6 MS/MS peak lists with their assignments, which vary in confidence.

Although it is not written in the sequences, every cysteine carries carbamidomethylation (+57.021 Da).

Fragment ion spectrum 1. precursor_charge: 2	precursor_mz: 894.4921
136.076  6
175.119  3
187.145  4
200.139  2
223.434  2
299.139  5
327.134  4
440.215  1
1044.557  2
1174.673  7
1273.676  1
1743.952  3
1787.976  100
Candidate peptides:
#1 TIGNLDIVIERNAFGR - tentative
Fragment annotation:
136.076  6 none
175.119  3 y1
187.145  4 a2
200.139  2 none
223.434  2 none
299.139  5 none
327.134  4 none
440.215  1 none
1044.557  2 y9-NH3
1174.673  7 y10
1273.676  1 none
1743.952  3 none
1787.976  100 parent

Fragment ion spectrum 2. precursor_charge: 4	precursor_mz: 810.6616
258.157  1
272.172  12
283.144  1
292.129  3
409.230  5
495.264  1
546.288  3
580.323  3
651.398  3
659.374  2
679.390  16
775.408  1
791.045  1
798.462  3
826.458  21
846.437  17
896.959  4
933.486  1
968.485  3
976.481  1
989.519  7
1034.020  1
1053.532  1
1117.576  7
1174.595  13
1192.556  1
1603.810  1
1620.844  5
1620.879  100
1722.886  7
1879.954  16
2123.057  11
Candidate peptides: no peptide assigned

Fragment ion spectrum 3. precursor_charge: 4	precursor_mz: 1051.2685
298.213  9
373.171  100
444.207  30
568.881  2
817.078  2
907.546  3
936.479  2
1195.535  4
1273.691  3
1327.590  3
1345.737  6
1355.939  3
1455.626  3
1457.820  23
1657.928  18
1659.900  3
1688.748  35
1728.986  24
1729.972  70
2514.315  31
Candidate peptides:
#1 IALVNSALEIEKTEMSAEIRISDPHQMQMFLEEENR - tentative
Fragment annotation:
298.213  9 b3
373.171  100 none
444.207  30 none
568.881  2 none
817.078  2 none
907.546  3 none
936.479  2 none
1195.535  4 y9
1273.691  3 none
1327.590  3 none
1345.737  6 none
1355.939  3 none
1455.626  3 none
1457.820  23 none
1657.928  18 none
1659.900  3 none
1688.748  35 y13
1728.986  24 none
1729.972  70 none
2514.315  31 b23

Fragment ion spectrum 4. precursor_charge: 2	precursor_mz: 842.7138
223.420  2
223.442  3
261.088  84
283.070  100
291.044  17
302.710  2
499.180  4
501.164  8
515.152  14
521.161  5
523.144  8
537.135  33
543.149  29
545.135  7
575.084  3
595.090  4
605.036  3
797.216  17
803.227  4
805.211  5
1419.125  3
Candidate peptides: no confident match

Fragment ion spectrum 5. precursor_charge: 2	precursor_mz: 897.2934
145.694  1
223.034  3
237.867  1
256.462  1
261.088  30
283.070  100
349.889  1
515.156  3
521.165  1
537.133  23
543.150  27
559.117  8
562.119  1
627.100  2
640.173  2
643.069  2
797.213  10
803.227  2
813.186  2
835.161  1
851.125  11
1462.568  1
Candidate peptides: not identified

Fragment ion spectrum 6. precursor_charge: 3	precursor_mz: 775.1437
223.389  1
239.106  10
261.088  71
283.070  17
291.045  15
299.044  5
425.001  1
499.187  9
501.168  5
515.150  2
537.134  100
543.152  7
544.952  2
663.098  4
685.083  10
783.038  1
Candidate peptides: unknown

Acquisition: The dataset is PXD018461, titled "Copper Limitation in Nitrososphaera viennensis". The biological source of the sample is Nitrososphaera viennensis EN76. The study examines how the soil ammonia-oxidizing archaeon Nitrososphaera viennensis responds to copper limitation induced by the chelator TETA. Transcriptomics compared copper-limited and copper-replete cultures. Proteomics covered only two copper-limited cultures harvested on day 13, with no control proteomes. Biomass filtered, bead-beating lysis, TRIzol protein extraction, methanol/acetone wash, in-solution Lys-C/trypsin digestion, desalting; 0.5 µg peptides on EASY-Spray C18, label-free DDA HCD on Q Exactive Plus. Enzyme used for proteolysis: trypsin. Recorded on Q Exactive Plus. The peak lists were processed by MaxQuant, which moves fragments of known charge to their 1+ m/z.